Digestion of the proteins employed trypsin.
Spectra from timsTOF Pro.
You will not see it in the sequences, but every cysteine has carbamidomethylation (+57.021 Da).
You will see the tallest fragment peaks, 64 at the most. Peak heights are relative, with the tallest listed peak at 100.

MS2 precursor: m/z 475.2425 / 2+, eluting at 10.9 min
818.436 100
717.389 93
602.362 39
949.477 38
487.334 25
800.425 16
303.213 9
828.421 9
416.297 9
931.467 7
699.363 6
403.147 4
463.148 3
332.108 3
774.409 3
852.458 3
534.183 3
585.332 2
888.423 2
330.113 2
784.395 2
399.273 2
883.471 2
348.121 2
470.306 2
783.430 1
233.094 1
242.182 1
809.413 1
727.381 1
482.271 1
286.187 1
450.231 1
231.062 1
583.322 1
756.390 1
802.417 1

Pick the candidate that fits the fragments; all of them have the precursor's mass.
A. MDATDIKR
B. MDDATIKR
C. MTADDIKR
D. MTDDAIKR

The answer is MTDDAIKR, option D.

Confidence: 0.99
Fragment assignments: 303.21 y2+ | 416.30 y3+ | 487.33 y4+ | 602.36 y5+ | 717.39 y6+ | 818.44 y7+ | 233.09 b2+ | 348.12 b3+ | 463.15 b4+ | 534.18 b5+ | 286.19 y2-NH3+ | 399.27 y3-NH3+ | 470.31 y4-NH3+ | 585.33 y5-NH3+ | 800.43 y7-H2O+ | 330.11 b3-H2O+ | 949.48 parent+ | 231.06 DD internal | 332.11 TDD internal | 403.15 TDDA internal